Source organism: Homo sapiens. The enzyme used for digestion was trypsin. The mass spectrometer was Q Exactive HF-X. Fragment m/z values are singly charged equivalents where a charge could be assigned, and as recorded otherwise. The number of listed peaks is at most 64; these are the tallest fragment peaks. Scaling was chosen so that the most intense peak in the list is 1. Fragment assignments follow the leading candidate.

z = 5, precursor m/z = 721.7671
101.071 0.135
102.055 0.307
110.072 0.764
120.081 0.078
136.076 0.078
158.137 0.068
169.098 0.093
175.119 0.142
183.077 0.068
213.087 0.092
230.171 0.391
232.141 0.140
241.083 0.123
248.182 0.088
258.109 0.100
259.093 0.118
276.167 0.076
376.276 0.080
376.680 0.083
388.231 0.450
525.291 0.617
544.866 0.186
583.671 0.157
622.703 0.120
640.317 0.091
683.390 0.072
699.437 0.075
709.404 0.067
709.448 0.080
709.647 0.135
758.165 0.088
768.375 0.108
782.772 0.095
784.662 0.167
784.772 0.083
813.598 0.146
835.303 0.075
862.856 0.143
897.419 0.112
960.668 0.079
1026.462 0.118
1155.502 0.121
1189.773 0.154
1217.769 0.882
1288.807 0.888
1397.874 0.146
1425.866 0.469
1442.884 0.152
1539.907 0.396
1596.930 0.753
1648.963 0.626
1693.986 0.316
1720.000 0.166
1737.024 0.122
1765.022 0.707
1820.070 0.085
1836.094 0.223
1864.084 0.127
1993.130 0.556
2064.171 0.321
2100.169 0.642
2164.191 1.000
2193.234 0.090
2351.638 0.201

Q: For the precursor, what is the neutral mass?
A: By the relation M = (m/z − 1.00728) × 5, M is 3603.799 Da.

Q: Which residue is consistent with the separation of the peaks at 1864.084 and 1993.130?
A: Gap of 129.046 observed, consistent with residue mass 129.043 for glutamate (E).

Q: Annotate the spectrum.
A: b7 = 1288.807; b6 = 1217.769; imm. H = 110.072; b10 = 1596.930; b12 = 1765.022; y5 = 525.291; b14 = 1993.130; b8 = 1425.866; y4 = 388.231; b9 = 1539.907; intact tag = 230.171; b15 = 2064.171; b11 = 1693.986; imm. E = 102.055; a13 = 1836.094; b5 2+ = 544.866; a6 = 1189.773; a8 = 1397.874; b3 = 813.598; y15-NH3 2+ = 862.856; y1 = 175.119; y2 = 232.141; imm. Q = 101.071; b13 = 1864.084; int(EE-H2O) = 241.083; a12 = 1737.024; y10 = 1155.502; int(EE) = 259.093; y9 = 1026.462; y8 = 897.419; y7 = 768.375; int(QE) = 258.109; int(PA) = 169.098; y6 = 640.317; b4 = 960.668; imm. F = 120.081

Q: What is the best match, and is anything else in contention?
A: [+229.1629]-K[+229.1629]LLFQEAHNGPAVEAQEEEEEQDHGVGR (secure)